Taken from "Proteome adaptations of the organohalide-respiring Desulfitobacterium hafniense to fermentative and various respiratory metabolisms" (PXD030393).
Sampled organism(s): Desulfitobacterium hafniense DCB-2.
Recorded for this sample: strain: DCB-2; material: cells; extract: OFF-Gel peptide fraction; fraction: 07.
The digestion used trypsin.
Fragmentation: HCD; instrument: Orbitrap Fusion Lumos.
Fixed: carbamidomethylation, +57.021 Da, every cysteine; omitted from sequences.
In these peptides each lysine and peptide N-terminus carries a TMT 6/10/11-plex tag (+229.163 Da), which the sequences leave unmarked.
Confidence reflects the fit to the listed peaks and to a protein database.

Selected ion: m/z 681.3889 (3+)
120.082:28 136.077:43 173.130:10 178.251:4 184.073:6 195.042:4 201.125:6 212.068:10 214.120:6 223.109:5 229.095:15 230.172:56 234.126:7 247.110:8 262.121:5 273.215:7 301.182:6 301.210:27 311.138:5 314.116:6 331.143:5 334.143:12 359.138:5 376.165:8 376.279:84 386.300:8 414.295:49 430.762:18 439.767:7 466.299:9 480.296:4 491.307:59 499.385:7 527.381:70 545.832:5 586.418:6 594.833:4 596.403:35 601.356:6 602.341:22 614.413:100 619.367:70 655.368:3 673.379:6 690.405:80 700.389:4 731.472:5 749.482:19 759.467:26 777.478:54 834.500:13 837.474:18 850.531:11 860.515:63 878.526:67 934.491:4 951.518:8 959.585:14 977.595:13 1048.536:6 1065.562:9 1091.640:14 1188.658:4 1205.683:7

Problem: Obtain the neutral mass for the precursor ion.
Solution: By the relation M = (m/z − 1.00728) × 3, M is 2041.145 Da.

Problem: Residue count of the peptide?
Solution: A total of 14 residues.

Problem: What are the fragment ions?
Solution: y1 = 376.279 | y2 = 491.307 | y3 = 619.367 | y4 = 690.405 | y5 = 837.474 | y6 = 951.518 | y7 = 1065.562 | b1 = 301.210 | b2 = 414.295 | b3 = 527.381 | b4 = 614.413 | b5 = 777.478 | b6 = 878.526 | b7 = 977.595 | b8 = 1091.640 | b9 = 1205.683 | y3-H2O = 601.356 | y3-NH3 = 602.341 | y3-H2O^2 = 301.182 | y4-NH3 = 673.379 | y6-NH3 = 934.491 | y7-NH3 = 1048.536 | b4-H2O = 596.403 | b5-H2O = 759.467 | b6-H2O = 860.515 | b7-H2O = 959.585 | b9-NH3 = 1188.658 | a1 = 273.215 | a2 = 386.300 | a3 = 499.385 | a4 = 586.418 | a5 = 749.482 | a6 = 850.531 | internal LS-CO = 173.130 | internal LS = 201.125 | internal VN = 214.120 | internal NN = 229.095 | internal NF-CO = 234.126 | internal NF = 262.121 | internal NNF = 376.165 | imm F = 120.082 | imm Y = 136.077 | tag ion = 230.172

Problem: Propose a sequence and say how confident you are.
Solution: ALLSYTVNNFAQDK
Probability: 0.99
Competing matches: none

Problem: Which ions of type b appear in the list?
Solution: b1, b2, b3, b4, b5, b6, b7, b8 and b9.